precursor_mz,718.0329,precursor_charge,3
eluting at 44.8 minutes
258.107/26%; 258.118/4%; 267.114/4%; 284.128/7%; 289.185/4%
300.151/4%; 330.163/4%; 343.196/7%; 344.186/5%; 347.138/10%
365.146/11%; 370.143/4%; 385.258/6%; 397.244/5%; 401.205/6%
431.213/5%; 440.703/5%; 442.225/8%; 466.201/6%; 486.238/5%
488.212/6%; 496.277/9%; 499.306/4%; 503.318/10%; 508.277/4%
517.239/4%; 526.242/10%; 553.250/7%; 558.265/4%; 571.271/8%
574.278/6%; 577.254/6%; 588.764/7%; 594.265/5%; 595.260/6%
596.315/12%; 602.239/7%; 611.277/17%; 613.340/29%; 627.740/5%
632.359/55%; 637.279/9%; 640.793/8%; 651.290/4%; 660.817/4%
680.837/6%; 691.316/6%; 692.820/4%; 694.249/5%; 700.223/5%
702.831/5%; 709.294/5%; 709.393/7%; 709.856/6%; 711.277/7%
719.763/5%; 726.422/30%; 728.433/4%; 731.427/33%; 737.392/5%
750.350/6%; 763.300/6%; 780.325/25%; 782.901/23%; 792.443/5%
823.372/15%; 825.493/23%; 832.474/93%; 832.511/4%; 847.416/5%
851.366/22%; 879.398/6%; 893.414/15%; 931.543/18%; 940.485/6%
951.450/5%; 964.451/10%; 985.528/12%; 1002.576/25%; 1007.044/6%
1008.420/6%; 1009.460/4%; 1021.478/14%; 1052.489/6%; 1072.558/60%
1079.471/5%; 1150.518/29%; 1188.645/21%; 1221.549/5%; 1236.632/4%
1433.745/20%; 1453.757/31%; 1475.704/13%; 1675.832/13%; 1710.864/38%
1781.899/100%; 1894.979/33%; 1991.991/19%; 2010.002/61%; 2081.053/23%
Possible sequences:
#1 AADLAEQHQGEAVTVETIAAK - 0.99
Theoretical neutral mass: 2151.0808 Da; Mass error: -1.8 ppm; Share of listed intensity explained: 55%; Bond coverage: 16 of 20; From protein: Laminin subunit gamma-2 (lamc2, A0A6P6JPU8); Neutral mass: 2151.077 Da
Marked peaks: 289.185 is y3 +AAK, 503.318 is y5 +TI, 632.359 is y6 +E, 731.427 is y7 +V, 832.474 is y8 +T, 931.543 is y9 +V, 1002.576 is y10 +A, 1188.645 is y12 +GE, 1453.757 is y14 +HQ, 1710.864 is y16 +EQ, 1781.899 is y17 +A, 1894.979 is y18 +L, 2010.002 is y19 +D, 2081.053 is y20 +A, 258.107 is b3 +AAD, 442.225 is b5 +LA, 571.271 is b6 +E, 964.451 is b9 +QHQ, 1021.478 is b10 +G, 1150.518 is b11 +E, 1221.549 is b12 +A, 611.277 is b12^2, 660.817 is b13^2 +V, 782.901 is y15-NH3^2, 847.416 is y16-NH3^2, 1991.991 is y19-H2O, 702.831 is b14-NH3^2, 330.163 is internal-TVE, 401.205 is internal-EAVT, 431.213 is internal-TVET, 466.201 is internal-AEQH
Apparently also in the isolation window: NSYSC[Carbamidomethyl]VINNPIR [z=2] - 365.146 is b3, 385.258 is y3, 613.340 is y5, 711.277 is b6, 726.422 is y6, 825.493 is y7, 985.528 is y8, 1072.558 is y9

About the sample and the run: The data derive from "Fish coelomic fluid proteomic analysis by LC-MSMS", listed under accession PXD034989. Enzymatic digestion was performed using trypsin. What were the spectra measured on? timsTOF Pro.